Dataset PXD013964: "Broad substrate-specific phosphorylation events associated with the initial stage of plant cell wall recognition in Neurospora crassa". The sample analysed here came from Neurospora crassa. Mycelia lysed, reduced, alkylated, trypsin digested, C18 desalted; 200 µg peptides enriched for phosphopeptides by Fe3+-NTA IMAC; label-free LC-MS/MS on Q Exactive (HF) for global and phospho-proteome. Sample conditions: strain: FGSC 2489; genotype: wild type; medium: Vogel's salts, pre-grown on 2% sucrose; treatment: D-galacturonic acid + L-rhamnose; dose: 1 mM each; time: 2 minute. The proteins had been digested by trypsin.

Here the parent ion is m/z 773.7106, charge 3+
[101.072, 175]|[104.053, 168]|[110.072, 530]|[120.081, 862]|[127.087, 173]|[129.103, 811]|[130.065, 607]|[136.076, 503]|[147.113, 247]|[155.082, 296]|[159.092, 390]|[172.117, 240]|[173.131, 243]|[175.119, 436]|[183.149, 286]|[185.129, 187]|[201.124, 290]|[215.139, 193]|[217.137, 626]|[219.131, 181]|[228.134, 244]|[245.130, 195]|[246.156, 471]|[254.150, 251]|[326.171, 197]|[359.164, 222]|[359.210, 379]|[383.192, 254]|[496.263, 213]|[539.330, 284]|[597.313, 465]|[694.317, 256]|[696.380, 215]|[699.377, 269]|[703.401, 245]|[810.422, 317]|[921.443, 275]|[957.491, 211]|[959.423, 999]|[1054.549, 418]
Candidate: (+42.01)-AEQSVHLNWSAPFNVTHPSR
Confidence: 0.99
Modified residues: acetylation on the N-terminus
Molecular formula: C103H151N31O31
Intensity explained: 34%
Bonds covered: 9 of 19
Taxon: Neurospora crassa
Precursor neutral mass: 2318.110 Da
Assignments:
[101.072, 175] (Imm-Q)|[104.053, 168] (?)|[110.072, 530] (Imm-H)|[120.081, 862] (Imm-F)|[127.087, 173] (?)|[129.103, 811] (?)|[130.065, 607] (?)|[136.076, 503] (?)|[147.113, 247] (?)|[155.082, 296] (?)|[159.092, 390] (Imm-W)|[172.117, 240] (?)|[173.131, 243] (?)|[175.119, 436] (y1)|[183.149, 286] (?)|[185.129, 187] (?)|[201.124, 290] (?)|[215.139, 193] (?)|[217.137, 626] (?)|[219.131, 181] (?)|[228.134, 244] (?)|[245.130, 195] (?)|[246.156, 471] (?)|[254.150, 251] (?)|[326.171, 197] (?)|[359.164, 222] (?)|[359.210, 379] (?)|[383.192, 254] (?)|[496.263, 213] (y4)|[539.330, 284] (?)|[597.313, 465] (y5)|[694.317, 256] (b6)|[696.380, 215] (y6)|[699.377, 269] (?)|[703.401, 245] (?)|[810.422, 317] (y7)|[921.443, 275] (b8)|[957.491, 211] (y8)|[959.423, 999] (?)|[1054.549, 418] (y9)